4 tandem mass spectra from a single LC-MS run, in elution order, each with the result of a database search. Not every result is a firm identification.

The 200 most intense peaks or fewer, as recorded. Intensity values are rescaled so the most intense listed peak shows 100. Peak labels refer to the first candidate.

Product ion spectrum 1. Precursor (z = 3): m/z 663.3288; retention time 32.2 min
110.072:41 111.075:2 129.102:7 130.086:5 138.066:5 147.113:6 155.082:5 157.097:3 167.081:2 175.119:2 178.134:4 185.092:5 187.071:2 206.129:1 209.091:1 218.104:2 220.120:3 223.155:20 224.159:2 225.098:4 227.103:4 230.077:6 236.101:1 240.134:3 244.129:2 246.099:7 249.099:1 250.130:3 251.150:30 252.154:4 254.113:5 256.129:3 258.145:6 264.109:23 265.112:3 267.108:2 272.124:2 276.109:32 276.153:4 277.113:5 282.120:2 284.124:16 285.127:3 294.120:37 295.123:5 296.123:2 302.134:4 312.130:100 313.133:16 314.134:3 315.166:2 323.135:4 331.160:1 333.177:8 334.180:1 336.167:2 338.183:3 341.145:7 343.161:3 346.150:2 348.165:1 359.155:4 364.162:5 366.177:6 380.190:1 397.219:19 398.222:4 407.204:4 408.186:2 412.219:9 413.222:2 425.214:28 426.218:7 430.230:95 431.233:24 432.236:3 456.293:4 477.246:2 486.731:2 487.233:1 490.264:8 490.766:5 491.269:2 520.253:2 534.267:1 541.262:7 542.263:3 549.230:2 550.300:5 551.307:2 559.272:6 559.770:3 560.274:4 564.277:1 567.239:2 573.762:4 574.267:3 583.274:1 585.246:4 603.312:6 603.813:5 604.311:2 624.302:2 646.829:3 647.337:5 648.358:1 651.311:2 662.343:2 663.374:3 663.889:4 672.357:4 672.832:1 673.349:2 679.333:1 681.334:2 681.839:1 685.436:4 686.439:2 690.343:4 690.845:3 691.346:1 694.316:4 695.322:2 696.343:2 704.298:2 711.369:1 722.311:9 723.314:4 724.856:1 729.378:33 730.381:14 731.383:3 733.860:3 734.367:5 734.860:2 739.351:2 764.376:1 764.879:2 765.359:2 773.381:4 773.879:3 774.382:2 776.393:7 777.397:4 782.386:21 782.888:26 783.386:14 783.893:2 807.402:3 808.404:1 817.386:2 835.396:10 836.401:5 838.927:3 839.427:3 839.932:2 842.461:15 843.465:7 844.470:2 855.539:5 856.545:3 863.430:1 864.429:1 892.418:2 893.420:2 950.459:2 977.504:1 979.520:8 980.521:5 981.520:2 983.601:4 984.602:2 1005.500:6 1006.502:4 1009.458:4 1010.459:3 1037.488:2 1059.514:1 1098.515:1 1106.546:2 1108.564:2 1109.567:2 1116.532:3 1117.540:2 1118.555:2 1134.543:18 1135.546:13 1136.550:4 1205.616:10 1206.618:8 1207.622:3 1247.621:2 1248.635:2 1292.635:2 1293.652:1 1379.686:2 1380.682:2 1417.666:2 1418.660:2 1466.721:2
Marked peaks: 312.130 b3; 430.230 y4; 110.072 imm. H; 294.120 b3-H2O; 729.378 y7; 251.150 int. HL; 425.214 b4; 782.888 y15^2 iso1; 431.233 y4 iso1; 782.386 y15^2; 223.155 int. HL-CO; 397.219 a4; 313.133 b3 iso1; 284.124 int. EPG; 842.461 y8; 783.386 y15^2 iso2; 730.381 y7 iso1; 1205.616 y11; 412.219 y4-H2O; 979.520 y9; 1206.618 y11 iso1; 490.264 y9^2; 333.177 y3; 541.262 y5-H2O; 129.102 y1-H2O; 426.218 b4 iso1; 843.465 y8 iso1; 603.312 y11^2; 147.113 y1; 258.145 y2-H2O; 559.272 y5; 734.367 y14^2 iso1; 155.082 int. PG; 185.092 int. PS; 295.123 b3-H2O iso1; 980.521 y9 iso1; 603.813 y11^2 iso1; 254.113 int. PSS-H2O; 130.086 y1-NH3; 364.162 int. PEH; 490.766 y9^2 iso1; 398.222 a4 iso1; 573.762 b11^2; 1009.458 b10; 252.154 int. HL iso1; 359.155 int. PSSS; 227.103 int. PE; 690.343 y13^2; 276.153 y2; 672.357 y6; 773.381 y15-H2O^2; 407.204 b4-H2O; 225.098 int. SH; 560.274 y5 iso1; 157.097 int. PS-CO; 574.267 b11^2 iso1; 733.860 y14^2; 1207.622 y11 iso2; 314.134 int. SPE; 646.829 y12^2; 773.879 y15-H2O^2 iso1; 690.845 y13^2 iso1; 731.383 y7 iso2; 838.927 y16^2; 839.427 y16^2 iso1; 285.127 int. EPG iso1; 542.263 y5-H2O iso1; 432.236 y4 iso2; 1010.459 b10 iso1; 338.183 int. SHL; 111.075 imm. H iso1; 413.222 y4-H2O iso1; 477.246 int. PEHL; 224.159 int. HL-CO iso1; 167.081 int. PS-H2O; 681.334 y13-H2O^2; 765.359 b8-H2O; 839.932 y16^2 iso2; 783.893 y15^2 iso3; 1108.564 y10; 315.166 y3-H2O; 1379.686 y13; 604.311 y11^2 iso2; 187.071 int. GE; 774.382 y15-H2O^2 iso2; 346.150 int. PEH-H2O; 981.520 y9 iso2; 267.108 int. EH; 1466.721 y14; 272.124 int. PSS; 844.470 y8 iso2; 491.269 y9^2 iso2; 1380.682 y13 iso1; 1109.567 y10 iso1; 296.123 int. SPE-H2O; 691.346 y13^2 iso2; 534.267 int. PEHLG; 334.180 y3 iso1; 681.839 y13-H2O^2 iso1; 380.190 int. EHL; 724.856 y14-H2O^2; 249.099 int. EH-H2O; 711.369 y7-H2O; 209.091 int. PE-H2O
Candidate: SSHLPSSSPEHLGLEPGEK (confidence 99%)
Mods: none
Theoretical neutral mass: 1986.9647 Da
Matched intensity: 71%

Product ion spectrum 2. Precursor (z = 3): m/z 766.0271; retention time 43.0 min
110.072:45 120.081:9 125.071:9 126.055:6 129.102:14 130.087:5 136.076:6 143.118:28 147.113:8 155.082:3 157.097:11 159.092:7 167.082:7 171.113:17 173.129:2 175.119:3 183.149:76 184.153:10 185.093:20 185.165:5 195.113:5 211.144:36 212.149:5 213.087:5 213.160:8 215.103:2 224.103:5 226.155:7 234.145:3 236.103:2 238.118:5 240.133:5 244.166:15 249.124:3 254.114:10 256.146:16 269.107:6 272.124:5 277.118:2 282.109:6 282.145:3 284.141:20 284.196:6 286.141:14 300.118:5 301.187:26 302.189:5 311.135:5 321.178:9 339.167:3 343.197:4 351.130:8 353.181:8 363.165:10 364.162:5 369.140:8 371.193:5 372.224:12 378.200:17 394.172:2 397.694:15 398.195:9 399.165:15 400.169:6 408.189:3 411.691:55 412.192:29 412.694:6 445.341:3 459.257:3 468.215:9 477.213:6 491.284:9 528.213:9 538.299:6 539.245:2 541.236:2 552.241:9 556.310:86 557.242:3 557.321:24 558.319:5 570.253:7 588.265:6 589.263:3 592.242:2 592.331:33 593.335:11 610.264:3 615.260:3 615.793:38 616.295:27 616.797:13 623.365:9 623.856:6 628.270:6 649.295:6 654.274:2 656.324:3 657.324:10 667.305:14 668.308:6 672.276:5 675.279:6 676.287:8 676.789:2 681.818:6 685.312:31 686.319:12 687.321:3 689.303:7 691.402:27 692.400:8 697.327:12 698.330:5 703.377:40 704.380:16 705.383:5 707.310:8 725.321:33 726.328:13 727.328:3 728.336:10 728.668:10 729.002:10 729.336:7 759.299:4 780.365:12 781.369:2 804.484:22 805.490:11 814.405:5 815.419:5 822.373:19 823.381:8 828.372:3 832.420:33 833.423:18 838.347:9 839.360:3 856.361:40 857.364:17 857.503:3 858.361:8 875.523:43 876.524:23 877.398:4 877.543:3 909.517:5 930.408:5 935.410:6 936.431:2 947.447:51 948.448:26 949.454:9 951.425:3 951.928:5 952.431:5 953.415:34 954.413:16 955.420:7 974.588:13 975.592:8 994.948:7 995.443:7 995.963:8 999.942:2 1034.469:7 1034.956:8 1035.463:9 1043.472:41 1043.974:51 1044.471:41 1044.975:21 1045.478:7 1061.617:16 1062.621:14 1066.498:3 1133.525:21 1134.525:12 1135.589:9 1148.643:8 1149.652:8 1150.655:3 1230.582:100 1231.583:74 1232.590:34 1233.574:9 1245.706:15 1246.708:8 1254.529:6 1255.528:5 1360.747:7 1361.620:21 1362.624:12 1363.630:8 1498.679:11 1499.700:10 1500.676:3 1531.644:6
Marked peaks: 1230.582 y11; 556.310 y6; 183.149 a2; 1231.583 y11 iso1; 947.447 y9; 1043.974 y20^2 iso1; 110.072 imm. H; 1044.471 y20^2 iso2; 1043.472 y20^2; 703.377 y7; 615.793 y11^2; 211.144 b2; 1232.590 y11 iso2; 832.420 y8; 616.295 y11^2 iso1; 948.448 y9 iso1; 301.187 y3; 1133.525 y10; 1044.975 y20^2 iso3; 1361.620 y12; 185.093 int. PS; 284.141 int. PW; 833.423 y8 iso1; 256.146 int. PW-CO; 704.380 y7 iso1; 244.166 y2; 399.165 int. PWD; 129.102 y1-H2O; 616.797 y11^2 iso2; 1362.624 y12 iso1; 1134.525 y10 iso1; 372.224 y4; 157.097 int. PS-CO; 1498.679 y13; 729.002 y21^3 iso2; 728.668 y21^3 iso1; 184.153 a2 iso1; 728.336 y21^3; 120.081 imm. F; 1035.463 y20-NH3^2 iso1; 949.454 y9 iso2; 552.241 int. HMPW; 1034.956 y20-NH3^2; 147.113 y1; 1363.630 y12 iso2; 995.443 y19^2 iso1; 729.336 y21^3 iso3; 159.092 imm. W; 1034.469 y20-H2O^2; 226.155 y2-H2O; 167.082 int. PS-H2O; 994.948 y19^2; 269.107 int. HM; 400.169 int. PWD iso1; 675.279 int. PWDEF; 538.299 y6-H2O; 130.087 y1-NH3; 212.149 b2 iso1; 814.405 y8-H2O; 302.189 y3 iso1; 951.928 y18^2 iso1; 705.383 y7 iso2; 952.431 y18^2 iso2; 195.113 int. PP; 1066.498 b11; 951.425 y18^2; 249.124 int. EF-CO; 155.082 int. GP; 282.145 int. PPS; 339.167 int. PPSG; 459.257 y5; 277.118 int. EF
Candidate: LPPSGSTSAHMPWDEFPSAGPK (confidence 99%)
Mods: none
Theoretical neutral mass: 2295.0630 Da
Matched intensity: 52%

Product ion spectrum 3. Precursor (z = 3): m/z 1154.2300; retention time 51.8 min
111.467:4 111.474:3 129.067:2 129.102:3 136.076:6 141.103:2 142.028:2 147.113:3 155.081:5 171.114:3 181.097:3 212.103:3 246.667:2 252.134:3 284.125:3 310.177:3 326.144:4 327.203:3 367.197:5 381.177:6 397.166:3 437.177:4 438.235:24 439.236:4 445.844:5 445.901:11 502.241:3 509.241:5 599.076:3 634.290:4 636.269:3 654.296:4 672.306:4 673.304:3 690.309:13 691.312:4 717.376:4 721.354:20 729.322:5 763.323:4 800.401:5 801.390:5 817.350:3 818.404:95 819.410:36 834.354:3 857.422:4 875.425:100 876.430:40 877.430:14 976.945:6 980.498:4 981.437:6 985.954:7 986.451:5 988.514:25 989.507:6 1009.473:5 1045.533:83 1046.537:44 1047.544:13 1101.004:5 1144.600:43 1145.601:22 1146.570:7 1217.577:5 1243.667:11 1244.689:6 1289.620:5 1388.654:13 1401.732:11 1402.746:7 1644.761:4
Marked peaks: 875.425 y9; 818.404 y8; 1045.533 y11; 1046.537 y11 iso1; 1144.600 y12; 876.430 y9 iso1; 819.410 y8 iso1; 988.514 y10; 438.235 y4; 1145.601 y12 iso1; 721.354 y7; 877.430 y9 iso2; 1047.544 y11 iso2; 1243.667 y13; 1401.732 y15; 1402.746 y15 iso1; 985.954 b19-NH3^2; 381.177 int. PPGE; 981.437 b9; 136.076 imm. Y; 367.197 y3; 800.401 y8-H2O; 155.081 int. GP; 986.451 b19-NH3^2 iso1; 1644.761 b15; 439.236 y4 iso1; 857.422 y9-H2O; 147.113 y1; 834.354 b8; 284.125 int. PGE; 171.114 int. AV; 310.177 y2; 252.134 b3-H2O; 129.102 y1-H2O; 327.203 int. AVVG; 129.067 int. AG; 141.103 a2
Candidate: APTSGYQEFVHAVEQGGTQASAVVGLGPPGEAGYK selected as M+1 (confidence 75%); APTSGYQEFVHAVEQGGTQ(deam)ASAVVGLGPPGEAGYK (confidence 10%)

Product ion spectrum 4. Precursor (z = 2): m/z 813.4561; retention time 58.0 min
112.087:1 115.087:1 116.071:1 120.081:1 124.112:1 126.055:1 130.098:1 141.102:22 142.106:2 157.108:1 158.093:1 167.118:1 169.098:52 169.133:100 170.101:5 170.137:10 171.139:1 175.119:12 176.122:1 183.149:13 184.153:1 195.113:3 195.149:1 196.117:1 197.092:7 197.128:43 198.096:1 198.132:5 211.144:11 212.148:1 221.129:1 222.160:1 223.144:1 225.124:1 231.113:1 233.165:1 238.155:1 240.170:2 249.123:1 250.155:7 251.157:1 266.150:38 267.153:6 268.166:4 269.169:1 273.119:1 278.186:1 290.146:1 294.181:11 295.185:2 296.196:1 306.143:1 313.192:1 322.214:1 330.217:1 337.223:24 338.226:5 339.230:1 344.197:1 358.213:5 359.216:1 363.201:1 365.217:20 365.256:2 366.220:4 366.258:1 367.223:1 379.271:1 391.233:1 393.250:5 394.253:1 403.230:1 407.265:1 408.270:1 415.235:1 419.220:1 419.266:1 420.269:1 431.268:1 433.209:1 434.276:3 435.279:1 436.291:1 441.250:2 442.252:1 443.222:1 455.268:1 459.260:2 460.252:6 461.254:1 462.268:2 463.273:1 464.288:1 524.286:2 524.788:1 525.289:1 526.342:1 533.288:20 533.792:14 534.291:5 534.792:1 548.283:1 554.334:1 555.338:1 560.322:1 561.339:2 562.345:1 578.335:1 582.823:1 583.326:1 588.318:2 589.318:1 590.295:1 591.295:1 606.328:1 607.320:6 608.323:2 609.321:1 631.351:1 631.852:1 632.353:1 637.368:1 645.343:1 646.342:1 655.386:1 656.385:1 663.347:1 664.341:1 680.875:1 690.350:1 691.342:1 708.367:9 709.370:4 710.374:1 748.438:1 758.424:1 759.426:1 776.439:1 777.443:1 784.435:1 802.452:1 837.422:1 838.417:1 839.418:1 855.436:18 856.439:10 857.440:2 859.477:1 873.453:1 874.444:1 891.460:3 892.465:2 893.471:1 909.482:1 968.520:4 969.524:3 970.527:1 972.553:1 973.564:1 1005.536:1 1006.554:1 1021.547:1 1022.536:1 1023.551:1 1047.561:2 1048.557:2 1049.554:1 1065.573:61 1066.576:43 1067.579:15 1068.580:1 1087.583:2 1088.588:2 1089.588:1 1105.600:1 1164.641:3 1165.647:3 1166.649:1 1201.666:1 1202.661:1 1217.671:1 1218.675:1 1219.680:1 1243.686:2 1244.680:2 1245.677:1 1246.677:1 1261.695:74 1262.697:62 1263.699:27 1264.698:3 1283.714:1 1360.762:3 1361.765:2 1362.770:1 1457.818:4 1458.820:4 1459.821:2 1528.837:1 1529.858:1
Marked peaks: 169.133 int. PV-CO; 1261.695 y11; 1262.697 y11 iso1; 1065.573 y9; 169.098 b2; 1066.576 y9 iso1; 197.128 int. PV; 266.150 b3; 1263.699 y11 iso2; 337.223 a4; 141.102 a2; 365.217 b4; 533.288 y9^2; 855.436 y7; 1067.579 y9 iso2; 533.792 y9^2 iso1; 183.149 int. PL-CO; 175.119 y1; 211.144 int. PL; 294.181 int. PVP; 170.137 int. PV-CO iso1; 856.439 y7 iso1; 708.367 y6; 607.320 y5; 460.252 y4; 267.153 b3 iso1; 393.250 int. PVPV; 198.132 int. PV iso1; 338.226 a4 iso1; 534.291 y9^2 iso2; 170.101 b2 iso1; 358.213 int. PLF; 968.520 y8; 366.220 b4 iso1; 1457.818 y13; 1458.820 y13 iso1; 268.166 int. APV; 709.370 y6 iso1; 1164.641 y10; 1264.698 y11 iso3; 434.276 a5; 969.524 y8 iso1; 1165.647 y10 iso1; 1360.762 y12; 524.286 y9-H2O^2; 1244.680 y11-H2O iso1; 1361.765 y12 iso1; 857.440 y7 iso2; 1459.821 y13 iso2; 459.260 int. PLFT; 462.268 b5; 608.323 y5 iso1; 295.185 int. PVP iso1; 561.339 b6; 142.106 a2 iso1; 1243.686 y11-H2O; 1047.561 y9-H2O; 120.081 imm. F; 524.788 y9-H2O^2 iso1; 394.253 int. PVPV iso1; 554.334 int. PVPLF; 212.148 int. PL iso1; 1068.580 y9 iso3; 1245.677 y11-H2O iso2; 407.265 int. PVPL; 184.153 int. PL-CO iso1; 238.155 a3; 1362.770 y12 iso2; 461.254 y4 iso1; 606.328 int. PLFTF; 970.527 y8 iso2; 631.351 y11^2; 837.422 y7-H2O; 290.146 y2; 359.216 int. PLF iso1; 1166.649 y10 iso2; 631.852 y11^2 iso1; 582.823 y10^2; 710.374 y6 iso2; 249.123 int. FT; 296.196 int. VPV; 590.295 y5-NH3; 403.230 y3; 463.273 b5 iso1; 655.386 int. PVPLFT; 158.093 y1-NH3; 176.122 y1 iso1; 435.279 a5 iso1; 269.169 int. APV iso1; 562.345 b6 iso1; 221.129 int. FT-CO; 691.342 y6-NH3; 273.119 y2-NH3; 583.326 y10^2 iso1; 663.347 int. PLFTFG; 632.353 y11^2 iso2; 443.222 y4-NH3; 171.139 int. PV-CO iso2; 555.338 int. PVPLF iso1; 339.230 a4 iso2; 534.792 y9^2 iso3; 525.289 y9-H2O^2 iso2; 367.223 b4 iso2; 609.321 y5 iso2; 433.209 int. FGLD; 112.087 imm. R-NH3; 1246.677 y11-H2O iso3; 306.143 int. TFG; 408.270 int. PVPL iso1; 157.108 y1-H2O; 231.113 int. FT-H2O; 591.295 y5-NH3 iso1; 656.385 int. PVPLFT iso1; 419.220 y7-H2O^2
Candidate: PAPVPVPLFTFGLDR (confidence 99%)
Mods: none
Theoretical neutral mass: 1624.8977 Da
Matched intensity: 92%

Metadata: Biological source: Homo sapiens. Fragmentation was done with HCD.